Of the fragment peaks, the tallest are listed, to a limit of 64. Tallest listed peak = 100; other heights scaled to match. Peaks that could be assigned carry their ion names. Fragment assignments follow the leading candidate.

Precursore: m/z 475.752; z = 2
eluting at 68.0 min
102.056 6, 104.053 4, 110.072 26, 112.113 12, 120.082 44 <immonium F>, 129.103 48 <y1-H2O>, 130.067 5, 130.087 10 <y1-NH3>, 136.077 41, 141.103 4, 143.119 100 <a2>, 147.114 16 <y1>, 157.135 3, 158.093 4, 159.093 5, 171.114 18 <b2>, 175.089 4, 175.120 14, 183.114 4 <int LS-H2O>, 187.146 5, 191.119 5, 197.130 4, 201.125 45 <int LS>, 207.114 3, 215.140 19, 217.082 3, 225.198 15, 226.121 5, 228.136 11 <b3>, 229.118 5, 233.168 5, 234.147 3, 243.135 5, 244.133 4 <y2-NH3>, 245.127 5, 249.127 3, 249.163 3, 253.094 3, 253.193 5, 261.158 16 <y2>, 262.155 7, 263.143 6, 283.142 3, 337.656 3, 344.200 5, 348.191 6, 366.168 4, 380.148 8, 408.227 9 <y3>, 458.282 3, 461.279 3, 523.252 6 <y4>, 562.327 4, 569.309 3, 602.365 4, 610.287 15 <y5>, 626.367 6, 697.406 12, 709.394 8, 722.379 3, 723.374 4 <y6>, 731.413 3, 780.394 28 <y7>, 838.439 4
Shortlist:
1) GIGLSN(+0.98)FNK	99%
Modified residues: deamidation on N6
Formula: C42H67N11O14
Monoisotopic mass: 949.4869 Da
Backbone bonds with an ion: 7 of 8
From protein: 3DE-3beta-reductase (101735876, A0A1B2G267)
Taxon: Bombyx mori
Order taken from the database: G1-I2

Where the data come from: The sample comes from Bombyx mori. Sample details: material: whole animal; time: egg, freshly laid (white); stage: egg. The protease used was trypsin. Peptides were fragmented with HCD and the spectra were recorded on Orbitrap Exploris 480.